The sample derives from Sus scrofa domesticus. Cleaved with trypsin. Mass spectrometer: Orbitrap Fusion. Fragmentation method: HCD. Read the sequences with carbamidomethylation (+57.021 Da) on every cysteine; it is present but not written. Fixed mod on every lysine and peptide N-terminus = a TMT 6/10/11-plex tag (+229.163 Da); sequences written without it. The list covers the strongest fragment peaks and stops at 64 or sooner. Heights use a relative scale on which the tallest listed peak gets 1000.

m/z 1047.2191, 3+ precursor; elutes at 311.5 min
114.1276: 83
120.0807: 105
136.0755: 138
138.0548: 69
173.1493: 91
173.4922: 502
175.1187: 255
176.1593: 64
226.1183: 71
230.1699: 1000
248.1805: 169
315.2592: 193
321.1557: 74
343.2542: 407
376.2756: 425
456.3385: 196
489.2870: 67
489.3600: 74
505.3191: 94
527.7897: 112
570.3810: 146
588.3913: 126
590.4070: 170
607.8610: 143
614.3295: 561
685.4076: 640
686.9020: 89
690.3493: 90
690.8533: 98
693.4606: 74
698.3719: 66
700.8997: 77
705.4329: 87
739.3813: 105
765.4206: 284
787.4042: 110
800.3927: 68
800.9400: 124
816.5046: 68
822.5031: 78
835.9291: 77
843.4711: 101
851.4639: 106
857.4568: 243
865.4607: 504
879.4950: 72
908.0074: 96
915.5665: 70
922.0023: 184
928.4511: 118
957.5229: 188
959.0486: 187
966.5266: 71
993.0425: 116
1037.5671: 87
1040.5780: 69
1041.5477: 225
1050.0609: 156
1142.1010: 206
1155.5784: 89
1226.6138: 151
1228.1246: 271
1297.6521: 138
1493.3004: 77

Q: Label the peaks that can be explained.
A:
175.1187  y1 +R
614.3295  y4 +YLY
800.3927  y6 +AD
928.4511  y7 +Q
1155.5784  y9 +NI
1226.6138  y10 +A
1297.6521  y11 +A
1142.1010  y17++
1228.1246  y19++ +GD
343.2542  b1 +L
456.3385  b2 +L
570.3810  b3 +N
685.4076  b4 +N[Deamidated]
857.4568  b6 +GD
607.8610  b7++ +K
700.8997  b8++ +W
765.4206  b9++ +E
800.9400  b10++ +A
865.4607  b11++ +E
922.0023  b12++ +I
957.5229  b13++ +A
993.0425  b14++ +A
1050.0609  b15++ +N
321.1557  y2-NH3
315.2592  a1
136.0755  imm. Y
230.1699  whole tag

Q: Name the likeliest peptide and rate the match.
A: LLNN[Deamidated]GDKWEAEIAANIQADYLYR, secure, 99%

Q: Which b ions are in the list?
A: b1, b2, b3, b4, b6, b7, b8, b9, b10, b11, b12, b13, b14 and b15.